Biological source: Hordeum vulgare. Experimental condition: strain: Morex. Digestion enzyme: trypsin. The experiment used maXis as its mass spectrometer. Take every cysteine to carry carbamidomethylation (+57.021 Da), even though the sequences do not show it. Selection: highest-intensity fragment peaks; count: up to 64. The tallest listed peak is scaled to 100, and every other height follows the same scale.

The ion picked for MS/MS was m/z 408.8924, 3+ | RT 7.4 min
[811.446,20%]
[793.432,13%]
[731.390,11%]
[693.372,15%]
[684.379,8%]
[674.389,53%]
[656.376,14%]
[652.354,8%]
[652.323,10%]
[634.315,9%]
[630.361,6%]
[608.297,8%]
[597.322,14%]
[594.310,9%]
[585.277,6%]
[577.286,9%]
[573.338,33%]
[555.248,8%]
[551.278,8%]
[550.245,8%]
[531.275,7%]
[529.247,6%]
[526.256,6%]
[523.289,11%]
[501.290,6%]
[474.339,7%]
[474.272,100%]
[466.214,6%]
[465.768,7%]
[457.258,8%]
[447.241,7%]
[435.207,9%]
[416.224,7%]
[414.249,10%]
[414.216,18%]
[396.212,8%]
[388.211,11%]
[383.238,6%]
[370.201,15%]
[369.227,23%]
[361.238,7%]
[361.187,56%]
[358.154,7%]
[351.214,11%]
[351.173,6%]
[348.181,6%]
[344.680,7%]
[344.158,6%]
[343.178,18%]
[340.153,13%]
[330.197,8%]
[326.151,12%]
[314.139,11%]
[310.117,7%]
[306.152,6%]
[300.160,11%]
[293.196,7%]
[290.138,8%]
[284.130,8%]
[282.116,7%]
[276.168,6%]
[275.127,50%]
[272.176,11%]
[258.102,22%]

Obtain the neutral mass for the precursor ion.
A neutral mass of 1223.655 Da follows from (m/z − 1.00728) × 3.

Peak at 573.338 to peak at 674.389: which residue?
The separation is 101.051, consistent with threonine (T) at residue mass 101.048.

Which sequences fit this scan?
YLHHTVLEGR
Match probability: 99%

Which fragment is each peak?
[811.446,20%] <y7>
[793.432,13%] <y7-H2O>
[731.390,11%] <n/a>
[693.372,15%] <n/a>
[684.379,8%] <n/a>
[674.389,53%] <y6>
[656.376,14%] <y6-H2O>
[652.354,8%] <n/a>
[652.323,10%] <b5>
[634.315,9%] <b5-H2O>
[630.361,6%] <n/a>
[608.297,8%] <n/a>
[597.322,14%] <n/a>
[594.310,9%] <n/a>
[585.277,6%] <n/a>
[577.286,9%] <n/a>
[573.338,33%] <y5>
[555.248,8%] <n/a>
[551.278,8%] <b4>
[550.245,8%] <n/a>
[531.275,7%] <n/a>
[529.247,6%] <n/a>
[526.256,6%] <n/a>
[523.289,11%] <n/a>
[501.290,6%] <n/a>
[474.339,7%] <n/a>
[474.272,100%] <y4>
[466.214,6%] <n/a>
[465.768,7%] <n/a>
[457.258,8%] <n/a>
[447.241,7%] <n/a>
[435.207,9%] <n/a>
[416.224,7%] <n/a>
[414.249,10%] <n/a>
[414.216,18%] <b3>
[396.212,8%] <b3-H2O>
[388.211,11%] <internal-LHH>
[383.238,6%] <n/a>
[370.201,15%] <n/a>
[369.227,23%] <n/a>
[361.238,7%] <n/a>
[361.187,56%] <y3>
[358.154,7%] <n/a>
[351.214,11%] <n/a>
[351.173,6%] <n/a>
[348.181,6%] <n/a>
[344.680,7%] <n/a>
[344.158,6%] <y3-NH3>
[343.178,18%] <y3-H2O>
[340.153,13%] <n/a>
[330.197,8%] <n/a>
[326.151,12%] <n/a>
[314.139,11%] <n/a>
[310.117,7%] <n/a>
[306.152,6%] <n/a>
[300.160,11%] <internal-LEG>
[293.196,7%] <n/a>
[290.138,8%] <n/a>
[284.130,8%] <n/a>
[282.116,7%] <n/a>
[276.168,6%] <n/a>
[275.127,50%] <internal-HH>
[272.176,11%] <n/a>
[258.102,22%] <n/a>

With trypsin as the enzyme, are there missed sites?
No site was missed.

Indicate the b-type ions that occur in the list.
b3, b4 and b5.